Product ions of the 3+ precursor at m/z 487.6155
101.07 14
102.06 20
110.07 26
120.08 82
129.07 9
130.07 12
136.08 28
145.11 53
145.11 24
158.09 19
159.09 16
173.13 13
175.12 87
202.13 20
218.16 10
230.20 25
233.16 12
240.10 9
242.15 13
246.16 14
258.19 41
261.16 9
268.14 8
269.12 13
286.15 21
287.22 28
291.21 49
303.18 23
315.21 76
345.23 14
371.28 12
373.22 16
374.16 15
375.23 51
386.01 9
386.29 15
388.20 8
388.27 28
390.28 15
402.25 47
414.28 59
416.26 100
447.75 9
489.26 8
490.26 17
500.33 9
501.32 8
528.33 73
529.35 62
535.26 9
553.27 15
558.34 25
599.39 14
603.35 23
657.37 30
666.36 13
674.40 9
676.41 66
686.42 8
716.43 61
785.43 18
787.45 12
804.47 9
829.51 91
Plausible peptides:
1. (+144.10)-GIVNEQFLLQR [confident, 99%]
Molecular formula: C63[13C]3H109N18[15N]O18
Calculated monoisotopic mass: 1459.8269 Da
Cleavages seen: 10 of 10
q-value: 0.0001
Source protein: Very long-chain specific acyl-CoA dehydrogenase, mitochondrial (Acadvl, P50544)
Position in protein: 558-568
Taxon: Mus musculus
Measured neutral mass: 1459.825 Da
Fragment ions:
175.12 y1
303.18 y2
416.26 y3
529.35 y4
676.41 y5
804.47 y6
202.13 b1
315.21 b2
414.28 b3
528.33 b4
657.37 b5
785.43 b6
158.09 y1-NH3
286.15 y2-NH3
787.45 y6-NH3
287.22 a2
386.29 a3
500.33 a4
233.16 FL-CO internal
242.15 LQ internal
261.16 FL internal
101.07 Imm-Q
102.06 Imm-E
120.08 Imm-F
145.11 tag ion

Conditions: Species of origin: Mus musculus. Experimental condition: material: sperm; itraq mix: Cmtm4 knockout and wild type. Digestion was done with trypsin. The peptides were measured on Q Exactive.